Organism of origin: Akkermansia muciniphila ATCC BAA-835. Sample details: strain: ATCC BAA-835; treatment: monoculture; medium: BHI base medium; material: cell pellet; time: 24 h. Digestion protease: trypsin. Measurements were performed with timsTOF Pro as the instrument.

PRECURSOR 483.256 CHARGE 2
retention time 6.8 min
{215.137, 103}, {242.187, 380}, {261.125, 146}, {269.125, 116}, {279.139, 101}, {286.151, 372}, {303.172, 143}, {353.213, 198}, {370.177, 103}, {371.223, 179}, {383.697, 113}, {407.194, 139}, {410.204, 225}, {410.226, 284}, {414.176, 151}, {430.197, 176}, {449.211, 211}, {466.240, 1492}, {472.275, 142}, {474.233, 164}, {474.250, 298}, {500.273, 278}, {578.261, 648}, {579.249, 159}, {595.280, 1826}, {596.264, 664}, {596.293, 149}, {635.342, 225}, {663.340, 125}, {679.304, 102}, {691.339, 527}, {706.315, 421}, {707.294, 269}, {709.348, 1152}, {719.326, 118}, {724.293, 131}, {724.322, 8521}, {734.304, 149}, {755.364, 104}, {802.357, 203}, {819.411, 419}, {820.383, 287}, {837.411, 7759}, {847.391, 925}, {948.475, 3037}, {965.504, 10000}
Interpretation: KLEEYRQ
Reliability: 0.99
PTMs: none
Molecular formula: C42H68N12O14
Theoretical neutral mass: 964.4978 Da
Share of listed intensity explained: 80%
Backbone bonds with an ion: 6 of 6
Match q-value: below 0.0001
Source protein: Adenylate kinase (adk, B2UQN1)
Taxon: Akkermansia muciniphila
Observed mass: 964.497 Da
Order not shown by the fragments: none
Fragment ions: prec 965.504, y5 724.322, y6 837.411, y4 595.280, y3 466.240, y4-NH3 578.261, y5-H2O 706.315, y6-H2O 819.411, b2 242.187, y2-NH3 286.151, prec-H2O^2 474.250, y6-NH3 820.383, b6^2 410.226, b4 500.273, y5-NH3 707.294, y6-H2O^2 410.204, a5 635.342, y3-NH3 449.211, b3-H2O 353.213, b3 371.223, y2 303.172, a4 472.275, b5 663.340